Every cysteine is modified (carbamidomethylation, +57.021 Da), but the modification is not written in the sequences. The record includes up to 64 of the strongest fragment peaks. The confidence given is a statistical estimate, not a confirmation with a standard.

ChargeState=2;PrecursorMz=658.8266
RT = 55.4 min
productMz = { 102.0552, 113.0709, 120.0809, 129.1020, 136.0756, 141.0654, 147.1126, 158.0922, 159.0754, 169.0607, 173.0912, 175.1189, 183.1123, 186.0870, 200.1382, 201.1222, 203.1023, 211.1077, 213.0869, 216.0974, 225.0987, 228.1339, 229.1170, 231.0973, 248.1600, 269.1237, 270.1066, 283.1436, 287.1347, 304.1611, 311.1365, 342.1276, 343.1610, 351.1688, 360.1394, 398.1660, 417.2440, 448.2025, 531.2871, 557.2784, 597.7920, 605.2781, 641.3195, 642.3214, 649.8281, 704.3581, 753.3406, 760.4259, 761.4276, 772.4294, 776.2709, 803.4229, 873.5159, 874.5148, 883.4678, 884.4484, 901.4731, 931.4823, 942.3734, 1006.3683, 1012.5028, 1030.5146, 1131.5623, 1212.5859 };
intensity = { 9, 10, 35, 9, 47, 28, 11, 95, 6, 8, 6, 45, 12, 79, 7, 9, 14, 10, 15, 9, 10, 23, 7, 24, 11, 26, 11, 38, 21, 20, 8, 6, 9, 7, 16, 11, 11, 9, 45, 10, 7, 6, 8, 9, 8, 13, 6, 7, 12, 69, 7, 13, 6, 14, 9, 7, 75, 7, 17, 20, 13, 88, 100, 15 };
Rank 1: NATEELQNLER - 0.99
Elemental formula: C53H89N17O22
Theoretical neutral mass: 1315.6368 Da
Precursor error: +1.4 ppm
Cleavages seen: 8 of 10
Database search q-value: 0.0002
Species: Marchantia polymorpha
Measured neutral mass: 1315.639 Da
Residues the ladder does not order: N1-A2, L6-Q7
Assigned peaks: 102.0552 -> Imm-E, 158.0922 -> a2, 169.0607 -> b2-NH3, 173.0912 -> AT internal, 175.1189 -> y1, 186.0870 -> b2, 200.1382 -> NL-CO internal, 203.1023 -> TE-CO internal, 213.0869 -> TE-H2O internal, 228.1339 -> NL internal, 231.0973 -> TE internal, 269.1237 -> b3-H2O, 270.1066 -> b3-NH3, 287.1347 -> b3, 304.1611 -> y2, 342.1276 -> TEE-H2O internal, 360.1394 -> TEE internal, 398.1660 -> b4-H2O, 417.2440 -> y3, 531.2871 -> y4, 557.2784 -> y9-H2O^2, 642.3214 -> y5-NH3, 772.4294 -> y6, 883.4678 -> y7-H2O, 884.4484 -> y7-NH3, 901.4731 -> y7, 1012.5028 -> y8-H2O, 1030.5146 -> y8, 1131.5623 -> y9

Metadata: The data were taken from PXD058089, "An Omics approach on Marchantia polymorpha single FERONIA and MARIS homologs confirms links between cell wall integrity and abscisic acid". Species of origin: Marchantia polymorpha. Recorded for this sample: run type: fraction series; material: thallus with rhizoids; pooled conditions: Tak-1, Tak-2, Mpfer-1, Mpmri-1; extract: strong cation exchange fractionation; fraction: SCX fraction 5. Protease for the digest: trypsin. The fragmentation method was HCD, and the measurements were made on Q Exactive Plus.